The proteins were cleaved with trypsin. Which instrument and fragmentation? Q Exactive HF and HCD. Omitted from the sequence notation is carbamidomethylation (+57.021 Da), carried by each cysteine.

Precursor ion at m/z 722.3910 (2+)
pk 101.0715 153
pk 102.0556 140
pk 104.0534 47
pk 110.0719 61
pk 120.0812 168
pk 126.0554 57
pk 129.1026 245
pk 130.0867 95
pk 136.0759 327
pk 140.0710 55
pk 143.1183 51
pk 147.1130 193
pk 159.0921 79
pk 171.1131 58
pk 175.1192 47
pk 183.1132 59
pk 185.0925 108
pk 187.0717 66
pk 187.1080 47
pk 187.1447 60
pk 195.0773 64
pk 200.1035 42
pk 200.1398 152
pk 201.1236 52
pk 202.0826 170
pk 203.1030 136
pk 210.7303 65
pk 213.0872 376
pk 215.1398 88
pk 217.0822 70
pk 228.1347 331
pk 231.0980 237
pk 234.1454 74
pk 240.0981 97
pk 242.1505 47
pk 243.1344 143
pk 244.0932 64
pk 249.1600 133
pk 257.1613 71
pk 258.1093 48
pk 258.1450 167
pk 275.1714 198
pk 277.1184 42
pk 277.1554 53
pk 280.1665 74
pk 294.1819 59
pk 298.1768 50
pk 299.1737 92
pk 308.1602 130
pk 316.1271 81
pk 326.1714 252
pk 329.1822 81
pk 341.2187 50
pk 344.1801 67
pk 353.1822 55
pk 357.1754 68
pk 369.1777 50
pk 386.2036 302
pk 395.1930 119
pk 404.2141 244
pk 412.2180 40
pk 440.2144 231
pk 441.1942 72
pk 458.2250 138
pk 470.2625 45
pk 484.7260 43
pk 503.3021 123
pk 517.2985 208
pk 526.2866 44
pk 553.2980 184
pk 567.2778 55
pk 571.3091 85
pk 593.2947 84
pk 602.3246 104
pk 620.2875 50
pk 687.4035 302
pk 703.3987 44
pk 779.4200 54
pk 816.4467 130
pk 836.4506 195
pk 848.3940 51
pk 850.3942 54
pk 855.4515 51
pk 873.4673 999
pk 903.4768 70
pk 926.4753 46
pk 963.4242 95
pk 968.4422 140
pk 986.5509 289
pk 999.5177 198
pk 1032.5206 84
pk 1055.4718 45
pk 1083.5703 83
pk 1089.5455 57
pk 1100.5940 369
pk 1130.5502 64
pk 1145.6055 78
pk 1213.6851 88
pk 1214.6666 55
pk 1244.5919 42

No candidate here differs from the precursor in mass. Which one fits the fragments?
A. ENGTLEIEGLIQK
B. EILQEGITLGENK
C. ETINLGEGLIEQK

Final answer: C, ETINLGEGLIEQK.

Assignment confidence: 0.99
Peaks accounted for:
  101.0715 imm(Q)
  102.0556 a(1)
  129.1026 y(1)-H2O
  130.0867 y(1)-NH3
  143.1183 int LG-CO
  147.1130 y(1)
  171.1131 int LG
  187.0717 int GE
  187.1447 int TI-CO
  200.1398 int IN-CO
  203.1030 a(2)
  213.0872 b(2)-H2O
  215.1398 int TI
  228.1347 int IN
  231.0980 b(2)
  240.0981 int EQ-H2O
  243.1344 int IE
  244.0932 int GEG
  257.1613 y(2)-H2O
  258.1093 int EQ
  258.1450 y(2)-NH3
  275.1714 y(2)
  326.1714 b(3)-H2O
  329.1822 int TIN
  341.2187 int INL
  344.1801 b(3)
  357.1754 int LGEG
  386.2036 y(3)-H2O
  404.2141 y(3)
  440.2144 b(4)-H2O
  441.1942 b(4)-NH3
  458.2250 b(4)
  517.2985 y(4)
  553.2980 b(5)-H2O
  571.3091 b(5)
  687.4035 y(6)
  816.4467 y(7)
  855.4515 y(8)-H2O
  873.4673 y(8)
  986.5509 y(9)
  1083.5703 y(10)-NH3
  1100.5940 y(10)
  1213.6851 y(11)